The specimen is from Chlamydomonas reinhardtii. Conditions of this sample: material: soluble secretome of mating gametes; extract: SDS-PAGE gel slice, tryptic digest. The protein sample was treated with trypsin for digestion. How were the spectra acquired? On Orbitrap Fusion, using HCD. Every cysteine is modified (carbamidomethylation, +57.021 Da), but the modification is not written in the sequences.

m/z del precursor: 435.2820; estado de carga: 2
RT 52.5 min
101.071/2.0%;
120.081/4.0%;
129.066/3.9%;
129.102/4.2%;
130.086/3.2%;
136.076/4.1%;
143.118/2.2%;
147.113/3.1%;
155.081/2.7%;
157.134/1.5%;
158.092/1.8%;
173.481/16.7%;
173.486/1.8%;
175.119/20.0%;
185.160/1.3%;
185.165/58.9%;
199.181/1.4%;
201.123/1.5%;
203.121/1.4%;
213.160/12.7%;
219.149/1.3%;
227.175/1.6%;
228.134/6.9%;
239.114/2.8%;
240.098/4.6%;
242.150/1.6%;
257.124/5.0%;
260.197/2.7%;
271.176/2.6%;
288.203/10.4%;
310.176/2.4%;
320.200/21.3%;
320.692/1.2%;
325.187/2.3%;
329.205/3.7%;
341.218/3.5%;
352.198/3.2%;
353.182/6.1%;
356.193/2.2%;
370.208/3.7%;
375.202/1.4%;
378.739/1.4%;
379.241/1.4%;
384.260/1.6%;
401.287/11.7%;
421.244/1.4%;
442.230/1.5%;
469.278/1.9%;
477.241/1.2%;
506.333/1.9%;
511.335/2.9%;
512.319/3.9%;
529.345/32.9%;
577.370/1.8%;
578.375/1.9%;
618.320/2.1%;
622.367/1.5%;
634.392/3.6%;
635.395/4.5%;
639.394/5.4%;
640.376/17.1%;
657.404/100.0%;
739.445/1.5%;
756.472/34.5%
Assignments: 175.12 y1; 288.20 y2; 401.29 y3; 529.35 y4; 657.40 y5; 329.21 y5++; 756.47 y6; 378.74 y6++; 213.16 b2; 341.22 b3; 469.28 b4; 158.09 y1-NH3; 271.18 y2-NH3; 384.26 y3-NH3; 511.34 y4-H2O; 512.32 y4-NH3; 640.38 y5-NH3; 320.69 y5-NH3++; 739.45 y6-NH3; 185.17 a2; 199.18 int LI-CO; 227.18 int LI; 228.13 int VQ; 242.15 int QL; 257.12 int QQ; 356.19 int VQQ; 370.21 int QQL; 101.07 imm. Q
Sequences that fit: {"IVQQLIR": 0.95}
Modified residues: none; Elemental formula: C39H72N12O10; Mass error: +0.0 ppm; Explained intensity: 73%; Bonds covered: 6 of 6; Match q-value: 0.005; Residues whose order the peaks leave open: none